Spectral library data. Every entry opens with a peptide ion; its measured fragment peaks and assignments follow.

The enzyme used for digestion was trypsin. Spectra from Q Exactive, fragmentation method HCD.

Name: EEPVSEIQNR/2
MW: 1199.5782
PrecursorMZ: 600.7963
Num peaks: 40
101.071 7 imm(Q)
102.056 14 a1
110.072 10
127.087 6
129.103 10
136.076 7
147.113 10
155.082 8
157.134 24
159.113 6
169.134 25
175.119 17 y1
197.129 12
199.108 7
201.124 7
226.155 8
231.098 7 a2
244.166 37
251.104 5
258.151 12
272.176 8
283.177 7
288.203 22
301.188 100
303.214 26
414.272 18
471.755 14 y8++
486.742 7
515.295 16
518.260 6
530.307 6 y4
565.318 6
583.329 9
681.320 11
746.379 34 y6
776.354 13
841.350 12
845.451 7 y7
942.502 13 y8
972.479 5
Assignment confidence: 99%

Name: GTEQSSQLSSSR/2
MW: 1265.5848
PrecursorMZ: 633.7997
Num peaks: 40
101.072 9 imm(Q)
129.103 32
130.087 8
141.066 9 b2-H2O
147.113 20
175.119 17 y1
189.160 19
226.119 12
228.135 23
243.132 9
258.142 15
260.105 9
260.197 20
261.156 11
270.109 9 b3-H2O
275.171 12
276.154 8
278.155 19
300.192 9
318.202 14
347.167 10
357.178 10
359.177 9
392.197 17
406.212 23
407.196 17
409.211 10
436.215 16 y4
464.218 11
488.215 12
520.243 8
527.736 20
549.303 10 y5
570.345 9
615.313 69
616.304 100
617.292 15
764.390 17 y7
851.424 30 y8
979.480 13 y9
Assignment confidence: 99%

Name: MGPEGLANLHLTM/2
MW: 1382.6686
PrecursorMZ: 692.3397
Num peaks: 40
104.053 64 imm(M)
110.072 74 imm(H)
120.081 100
127.087 25
129.103 28
136.076 31
147.113 38
155.082 47
175.119 25
199.108 54
201.087 43
215.139 26
227.103 84
251.107 50 y2
251.151 34
284.124 71 internal GPE
286.118 34 b3
314.137 30
416.719 55
436.229 26 internal ANLH
473.263 28
480.249 43
482.222 28
501.251 48 y4
523.788 29
549.316 37
589.307 25 y11-H2O++
598.311 80 y11++
657.372 23
674.315 25
719.426 40
728.371 25 y6
799.414 63 y7
921.478 25
922.489 47
923.477 23
969.520 91 y9
1069.551 41
1098.565 32 y10
1252.632 32 y12
Assignment confidence: 99%